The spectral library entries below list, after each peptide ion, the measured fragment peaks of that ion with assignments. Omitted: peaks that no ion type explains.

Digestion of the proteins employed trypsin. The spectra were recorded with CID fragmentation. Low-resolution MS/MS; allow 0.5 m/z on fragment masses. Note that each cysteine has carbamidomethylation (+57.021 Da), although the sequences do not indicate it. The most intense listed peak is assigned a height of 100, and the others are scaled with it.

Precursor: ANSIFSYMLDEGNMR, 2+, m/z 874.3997
368.29 10 b4-18
477.23 34 y4
588.28 10 y5-18
606.25 75 y5
607.32 18 y5 M+1
703.34 9 y6-18
721.35 94 y6
722.35 27 y6 M+1
738.41 8 y12^2+
783.33 10 b7
897.48 15 b8-17
965.47 100 y8
966.46 39 y8 M+1
1009.57 17 b9-18
1027.49 17 b9
1028.58 11 b9 M+1
1128.51 51 y9
1129.51 25 y9 M+1
1142.56 16 b10
1197.60 10 y10-18
1215.55 79 y10
1216.56 40 y10 M+1
1271.52 11 b11
1362.60 78 y11
1363.61 39 y11 M+1
Certainty: highly likely

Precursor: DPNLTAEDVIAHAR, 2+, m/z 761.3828
327.23 10 b3
383.31 16 y3
440.24 13 b4
454.30 38 y4
513.29 41 a5
541.37 16 b5
567.33 25 y5
594.30 10 b6-18
598.57 17 y11^2+
666.41 23 y6
781.47 33 y7
892.48 18 y8-18
910.45 43 y8
911.51 13 y8 M+1
981.49 70 y9
982.56 29 y9 M+1
1082.58 100 y10
1083.61 40 y10 M+1
1195.63 19 y11
1347.65 13 b13
Certainty: almost certain

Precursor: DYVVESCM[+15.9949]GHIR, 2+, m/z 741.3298
251.17 33 a2
279.14 33 b2
378.26 42 b3
379.28 8 b3 M+1
425.36 8 y3
438.72 8 y7^2+
477.35 11 b4
482.35 18 y4
494.35 8 y8-18^2+
552.94 51 y9^2+
602.59 41 y10^2+
606.34 8 b5
789.45 24 y6
790.43 8 y6 M+1
876.41 91 y7
877.43 28 y7 M+1
987.47 11 y8-18
1005.51 100 y8
1006.49 34 y8 M+1
1104.51 53 y9
1105.58 26 y9 M+1
1194.63 10 b10
1307.60 11 b11
Certainty: almost certain

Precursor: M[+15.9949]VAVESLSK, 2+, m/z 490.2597
216.14 3 y2-18
219.15 24 a2
234.18 3 y2
247.09 18 b2
318.24 18 b3
416.30 2 y4-18
545.34 3 y5-18
563.30 29 y5
564.32 4 y5 M+1
662.40 39 y6
663.45 6 y6 M+1
715.46 3 y7-18
733.43 100 y7
734.45 22 y7 M+1
832.53 3 y8
Certainty: almost certain